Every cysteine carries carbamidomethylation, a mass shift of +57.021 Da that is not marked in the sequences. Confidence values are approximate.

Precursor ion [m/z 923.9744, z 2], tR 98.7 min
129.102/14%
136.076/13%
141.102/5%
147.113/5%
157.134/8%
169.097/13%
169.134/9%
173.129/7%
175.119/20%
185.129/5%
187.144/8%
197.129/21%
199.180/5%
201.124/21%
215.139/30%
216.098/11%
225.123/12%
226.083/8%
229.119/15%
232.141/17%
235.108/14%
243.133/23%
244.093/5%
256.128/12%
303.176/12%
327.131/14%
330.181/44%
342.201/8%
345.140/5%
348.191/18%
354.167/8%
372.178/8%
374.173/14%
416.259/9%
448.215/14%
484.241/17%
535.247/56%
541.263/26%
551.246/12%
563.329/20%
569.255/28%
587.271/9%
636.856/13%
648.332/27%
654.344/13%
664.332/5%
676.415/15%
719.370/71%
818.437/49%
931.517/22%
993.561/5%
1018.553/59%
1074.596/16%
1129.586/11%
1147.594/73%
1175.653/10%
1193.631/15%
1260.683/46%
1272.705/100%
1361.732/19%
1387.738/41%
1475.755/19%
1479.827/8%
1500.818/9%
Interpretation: ELENTLESLVALSSEGR
Confidence: 0.99
Other candidates: -
Molecular formula: C77H131N21O31
Monoisotopic mass: 1845.9320 Da
Error: +1.2 ppm
Matched intensity: 56%
Protein: Sigma-54 dependent DNA-binding reponse regulator (MXAN_3811, Q1D5T0)
Position in protein: 368-384
Measured neutral mass: 1845.934 Da
Order not fixed by the main ion series: E1-L2, S14-E15
Peak assignments: 157.134 (AL-CO internal) | 173.129 (SL-CO internal) | 175.119 (y1) | 185.129 (AL internal) | 201.124 (SL internal) | 215.139 (a2) | 216.098 (NT internal) | 225.123 (b2-H2O) | 226.083 (EN-H2O internal) | 232.141 (y2) | 243.133 (b2) | 244.093 (EN internal) | 327.131 (ENT-H2O internal) | 345.140 (ENT internal) | 354.167 (b3-H2O) | 372.178 (b3) | 448.215 (y4) | 535.247 (y5) | 569.255 (b5-H2O) | 587.271 (b5) | 648.332 (y6) | 719.370 (y7) | 818.437 (y8) | 931.517 (y9) | 1018.553 (y10) | 1129.586 (y11-H2O) | 1147.594 (y11) | 1260.683 (y12) | 1361.732 (y13) | 1475.755 (y14)

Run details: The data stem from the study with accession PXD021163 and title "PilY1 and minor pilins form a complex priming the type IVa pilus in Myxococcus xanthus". The origin of the sample is Myxococcus xanthus DK 1622. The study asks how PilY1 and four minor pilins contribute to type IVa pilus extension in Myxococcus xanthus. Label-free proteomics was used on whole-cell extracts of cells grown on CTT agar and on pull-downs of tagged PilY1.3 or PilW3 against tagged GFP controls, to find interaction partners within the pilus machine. Sample details: strain: DK1622 derivative. Digestion enzyme: trypsin. The instrument was Q Exactive.